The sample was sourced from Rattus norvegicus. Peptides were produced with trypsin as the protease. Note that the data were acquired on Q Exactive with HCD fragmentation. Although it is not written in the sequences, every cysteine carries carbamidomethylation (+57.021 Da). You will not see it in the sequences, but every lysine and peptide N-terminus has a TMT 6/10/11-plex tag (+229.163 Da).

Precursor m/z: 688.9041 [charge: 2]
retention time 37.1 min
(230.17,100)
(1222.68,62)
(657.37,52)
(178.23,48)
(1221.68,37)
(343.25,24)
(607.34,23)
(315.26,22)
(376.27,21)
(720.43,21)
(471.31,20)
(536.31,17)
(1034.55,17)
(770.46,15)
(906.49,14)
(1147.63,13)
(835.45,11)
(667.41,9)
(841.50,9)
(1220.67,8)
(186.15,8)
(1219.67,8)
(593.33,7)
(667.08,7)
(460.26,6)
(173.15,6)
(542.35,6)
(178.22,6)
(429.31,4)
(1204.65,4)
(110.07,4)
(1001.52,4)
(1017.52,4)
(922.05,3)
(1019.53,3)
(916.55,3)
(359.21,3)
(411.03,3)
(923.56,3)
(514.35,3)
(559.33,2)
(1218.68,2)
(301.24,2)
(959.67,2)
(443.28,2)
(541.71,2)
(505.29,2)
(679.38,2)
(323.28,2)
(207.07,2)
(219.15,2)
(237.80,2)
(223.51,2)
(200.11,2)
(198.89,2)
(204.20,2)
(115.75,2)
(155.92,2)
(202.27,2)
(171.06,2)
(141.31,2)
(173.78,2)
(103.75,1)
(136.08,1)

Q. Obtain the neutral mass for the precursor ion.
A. The value is 1375.794 Da, the product of (m/z − 1.00728) and 2.

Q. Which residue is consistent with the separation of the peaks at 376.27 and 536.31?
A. The residue mass of cysteine (C) with carbamidomethylation is 160.03, which matches the gap of 160.04.

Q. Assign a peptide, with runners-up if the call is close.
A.
1. IQADIACK	very strong, 99%

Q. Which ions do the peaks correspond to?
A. 376.27 y1; 536.31 y2; 607.34 y3; 720.43 y4; 835.45 y5; 906.49 y6; 1034.55 y7; 343.25 b1; 471.31 b2; 542.35 b3; 657.37 b4; 770.46 b5; 841.50 b6; 1001.52 b7; 1017.52 y7-NH3; 315.26 a1; 514.35 a3; 230.17 intact tag